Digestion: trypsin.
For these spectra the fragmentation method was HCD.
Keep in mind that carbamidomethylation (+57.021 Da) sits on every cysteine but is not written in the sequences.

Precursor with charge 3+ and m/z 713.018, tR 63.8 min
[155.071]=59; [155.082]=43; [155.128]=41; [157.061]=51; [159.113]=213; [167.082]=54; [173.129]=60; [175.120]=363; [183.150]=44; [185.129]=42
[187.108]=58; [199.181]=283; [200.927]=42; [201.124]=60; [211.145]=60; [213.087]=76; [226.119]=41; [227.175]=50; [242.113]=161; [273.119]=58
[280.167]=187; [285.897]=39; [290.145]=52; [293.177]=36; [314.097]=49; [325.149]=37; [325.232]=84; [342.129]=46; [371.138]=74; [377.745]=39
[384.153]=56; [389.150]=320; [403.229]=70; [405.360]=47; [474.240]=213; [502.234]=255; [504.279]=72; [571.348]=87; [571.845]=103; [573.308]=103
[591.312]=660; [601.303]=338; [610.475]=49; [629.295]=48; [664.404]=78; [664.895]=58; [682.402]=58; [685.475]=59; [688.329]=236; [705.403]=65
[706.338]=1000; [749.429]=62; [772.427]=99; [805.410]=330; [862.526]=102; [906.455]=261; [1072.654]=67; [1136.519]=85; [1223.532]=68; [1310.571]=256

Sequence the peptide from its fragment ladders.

Precursor m/z 713.018 at 3+ works out to 2136.032 Da neutral mass.

The y series is read from the C-terminus and starts from water plus a proton (19.018):
y1 175.120: +156.102 = R
y2 290.145: +115.025 = D
y3 403.229: +113.084 = L/I
y4 504.279: +101.050 = T
y5 591.312: +87.033 = S
y6 706.338: +115.026 = D
y7 805.410: +99.072 = V
y8 906.455: +101.045 = T
y10 1136.519: +230.064 = a gap consistent with D + D
y11 1223.532: +87.013 = S
y12 1310.571: +87.039 = S
Last y -> MH+ (whole peptide): 826.47 = a gap, not read here

Partial sequence: [826.47]SS[230.064]TVDSTLDR. L = Leu or Ile.

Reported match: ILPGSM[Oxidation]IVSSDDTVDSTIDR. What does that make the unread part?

- ILPGSM[Oxidation]IV: calculated 826.462, observed 826.47
- DD: calculated 230.054, observed 230.064
Total: 2136.026 Da calculated, 2136.032 Da from the precursor.

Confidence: high
Interpreted peaks:
ion	m/z
PG internal	155.082
VS-CO internal	159.113
TV-CO internal	173.129
y(1)+	175.120
LP-CO internal	183.150
VS internal	187.108
a(2)+	199.181
TV internal	201.124
LP internal	211.145
b(2)+	227.175
PGS internal	242.113
y(2)-NH3+	273.119
y(2)+	290.145
PGSM[Oxidation] internal	389.150
y(3)+	403.229
y(9)-H2O++	502.234
y(4)+	504.279
y(5)-H2O+	573.308
y(5)+	591.312
PGSM[Oxidation]IV internal	601.303
b(7)-CH4SO+	664.404
y(6)-H2O+	688.329
y(6)+	706.338
y(7)+	805.410
y(8)+	906.455
y(10)+	1136.519
y(11)+	1223.532
y(12)+	1310.571